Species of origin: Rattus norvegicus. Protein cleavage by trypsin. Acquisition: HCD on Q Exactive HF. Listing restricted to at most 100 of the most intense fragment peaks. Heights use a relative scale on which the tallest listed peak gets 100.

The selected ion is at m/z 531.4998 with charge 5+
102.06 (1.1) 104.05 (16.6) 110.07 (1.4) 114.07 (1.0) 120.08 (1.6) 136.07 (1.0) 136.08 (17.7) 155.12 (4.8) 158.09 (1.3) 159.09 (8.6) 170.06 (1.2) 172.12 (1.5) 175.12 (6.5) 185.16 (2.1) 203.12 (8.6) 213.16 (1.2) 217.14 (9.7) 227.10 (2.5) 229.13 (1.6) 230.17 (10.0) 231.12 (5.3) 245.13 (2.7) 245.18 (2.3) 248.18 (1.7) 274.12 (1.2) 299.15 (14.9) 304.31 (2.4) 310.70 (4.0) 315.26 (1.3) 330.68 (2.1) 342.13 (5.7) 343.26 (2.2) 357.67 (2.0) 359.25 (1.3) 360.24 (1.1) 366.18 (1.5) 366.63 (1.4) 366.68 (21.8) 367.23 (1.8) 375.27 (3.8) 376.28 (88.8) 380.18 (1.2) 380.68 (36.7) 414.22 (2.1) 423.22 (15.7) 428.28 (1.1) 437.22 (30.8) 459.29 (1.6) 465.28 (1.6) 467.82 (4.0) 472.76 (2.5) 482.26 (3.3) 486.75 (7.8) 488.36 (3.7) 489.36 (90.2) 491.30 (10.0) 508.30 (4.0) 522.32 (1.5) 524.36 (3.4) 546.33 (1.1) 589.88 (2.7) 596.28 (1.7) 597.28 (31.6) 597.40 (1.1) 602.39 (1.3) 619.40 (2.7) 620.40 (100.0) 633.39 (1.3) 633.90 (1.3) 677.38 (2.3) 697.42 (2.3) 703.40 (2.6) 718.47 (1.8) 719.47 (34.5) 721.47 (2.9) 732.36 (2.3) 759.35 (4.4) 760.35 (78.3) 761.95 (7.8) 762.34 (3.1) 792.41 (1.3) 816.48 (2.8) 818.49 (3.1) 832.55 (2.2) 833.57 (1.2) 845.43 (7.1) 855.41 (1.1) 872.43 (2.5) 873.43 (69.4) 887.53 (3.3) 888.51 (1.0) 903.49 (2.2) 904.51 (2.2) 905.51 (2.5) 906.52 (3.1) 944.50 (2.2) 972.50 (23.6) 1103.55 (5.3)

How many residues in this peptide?
Length: 16 residues.

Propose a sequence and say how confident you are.
1) [+229.1629]-IK[+229.1629]PHLMSQELPEDWDK[+229.1629] (99%)

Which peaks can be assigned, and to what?
376.28,y1
104.05,imm(M)
230.17,tag ion
491.30,y2
159.09,imm(W)
761.95,b9²⁺
467.82,b4²⁺
508.30,b9³⁺
524.36,b5²⁺
818.49,b10²⁺
589.88,b6²⁺
677.38,y3
697.42,b8²⁺
343.26,b1
330.68,y3-NH3²⁺
465.28,b8³⁺
110.07,imm(H)
315.26,a1
633.39,b7²⁺
792.41,y4
359.25,y1-NH3
102.06,imm(E)
Probable second peptide in the scan: [+229.1629]-HDDYLVMLK[+229.1629] (3+, m/z 531.30): b2 482.26, y2 489.36, b3 597.28, y3 620.40, b4 760.35, y5 832.55, b5 873.43, b6 972.50, b7 1103.55